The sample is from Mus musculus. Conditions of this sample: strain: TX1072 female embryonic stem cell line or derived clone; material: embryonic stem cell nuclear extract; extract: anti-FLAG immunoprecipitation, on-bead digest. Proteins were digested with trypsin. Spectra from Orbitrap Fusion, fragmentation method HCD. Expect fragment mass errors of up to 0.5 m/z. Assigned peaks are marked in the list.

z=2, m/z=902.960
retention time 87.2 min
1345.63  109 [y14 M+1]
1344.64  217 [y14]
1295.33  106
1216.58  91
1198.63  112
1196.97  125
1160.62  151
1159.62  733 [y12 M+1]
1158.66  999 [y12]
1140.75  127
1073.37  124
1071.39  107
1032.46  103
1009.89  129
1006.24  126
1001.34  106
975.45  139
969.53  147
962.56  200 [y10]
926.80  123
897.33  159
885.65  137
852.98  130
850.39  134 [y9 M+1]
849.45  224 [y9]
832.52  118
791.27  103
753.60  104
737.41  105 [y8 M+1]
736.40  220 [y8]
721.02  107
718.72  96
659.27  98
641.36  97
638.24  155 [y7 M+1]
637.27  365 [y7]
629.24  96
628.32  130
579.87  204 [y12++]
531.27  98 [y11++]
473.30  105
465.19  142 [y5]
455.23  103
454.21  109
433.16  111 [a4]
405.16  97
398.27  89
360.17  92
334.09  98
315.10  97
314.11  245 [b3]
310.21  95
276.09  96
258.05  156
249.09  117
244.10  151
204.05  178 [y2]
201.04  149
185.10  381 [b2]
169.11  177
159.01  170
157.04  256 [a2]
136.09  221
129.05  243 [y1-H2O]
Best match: ALEFGEPVLLVGDTGCGK
Match confidence: 99%
PTMs: none
Formula: C80H129N19O26S
Calculated monoisotopic mass: 1803.9077 Da
Bonds covered: 11 of 17
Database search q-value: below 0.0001
From protein: Midasin (Mdn1, A2ANY6)
Protein's organism: Mus musculus
Measured neutral mass: 1803.905 Da
Residues the ladder does not order: A1-L2, G5-E6, G12-D13, T14-C16, G17-K18